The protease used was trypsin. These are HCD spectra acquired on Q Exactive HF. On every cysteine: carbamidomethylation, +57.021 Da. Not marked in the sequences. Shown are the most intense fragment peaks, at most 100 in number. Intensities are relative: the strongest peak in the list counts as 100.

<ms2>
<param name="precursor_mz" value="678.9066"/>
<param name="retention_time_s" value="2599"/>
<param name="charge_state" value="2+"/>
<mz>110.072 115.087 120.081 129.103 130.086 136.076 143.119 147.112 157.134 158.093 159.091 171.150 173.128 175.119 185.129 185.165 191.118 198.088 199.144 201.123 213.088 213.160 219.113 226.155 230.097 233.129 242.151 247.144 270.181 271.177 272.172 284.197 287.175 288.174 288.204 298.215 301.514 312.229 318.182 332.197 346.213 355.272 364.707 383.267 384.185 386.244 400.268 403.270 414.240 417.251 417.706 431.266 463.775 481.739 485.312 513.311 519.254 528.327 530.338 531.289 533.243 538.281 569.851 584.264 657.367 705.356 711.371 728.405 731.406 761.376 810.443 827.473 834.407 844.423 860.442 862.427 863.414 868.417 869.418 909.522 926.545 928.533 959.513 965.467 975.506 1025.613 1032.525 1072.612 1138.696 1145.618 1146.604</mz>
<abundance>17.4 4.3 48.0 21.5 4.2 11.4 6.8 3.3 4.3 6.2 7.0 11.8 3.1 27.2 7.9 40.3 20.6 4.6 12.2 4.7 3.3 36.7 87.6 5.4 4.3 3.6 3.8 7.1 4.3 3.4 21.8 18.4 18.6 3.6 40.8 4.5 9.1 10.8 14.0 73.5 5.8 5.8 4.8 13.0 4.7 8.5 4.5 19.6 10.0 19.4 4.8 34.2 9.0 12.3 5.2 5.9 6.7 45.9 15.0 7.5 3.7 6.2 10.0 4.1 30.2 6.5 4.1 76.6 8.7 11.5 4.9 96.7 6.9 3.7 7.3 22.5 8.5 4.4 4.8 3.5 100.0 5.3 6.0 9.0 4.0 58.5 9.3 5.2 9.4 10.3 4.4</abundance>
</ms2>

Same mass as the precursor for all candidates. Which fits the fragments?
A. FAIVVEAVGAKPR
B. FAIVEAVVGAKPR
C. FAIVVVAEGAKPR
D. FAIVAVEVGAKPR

C, peptide FAIVVVAEGAKPR.

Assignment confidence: 99%
Interpreted peaks: 926.545 = y9, 827.473 = y8, 219.113 = b2, 728.405 = y7, 332.197 = b3, 1025.613 = y10, 120.081 = Imm-F, 528.327 = y5, 185.165 = int. IV-CO, 213.160 = int. IV, 431.266 = b4, 657.367 = y6, 175.119 = y1, 272.172 = y2, 191.118 = a2, 403.270 = a4, 284.197 = int. AIV, 530.338 = b5, 383.267 = int. AIVV, 199.144 = int. VV, 171.150 = int. VV-CO, 312.229 = int. IVV, 569.851 = y11++, 414.240 = y8++, 1138.696 = y11, 463.775 = y9++, 185.129 = int. AI, 158.093 = y1-NH3, 513.311 = y10++, 810.443 = y8-NH3, 364.707 = y7++, 298.215 = int. VVV, 400.268 = y3, 157.134 = int. AI-CO, 270.181 = int. VVA, 909.522 = y9-NH3
Likely interfering peptide: KPENDHLQLVETVGADIR/3 at m/z 678.69, with 226.155 = b2, 288.204 = y2, 531.289 = y5, 584.264 = b5, 731.406 = y7, 834.407 = b7, 959.513 = y9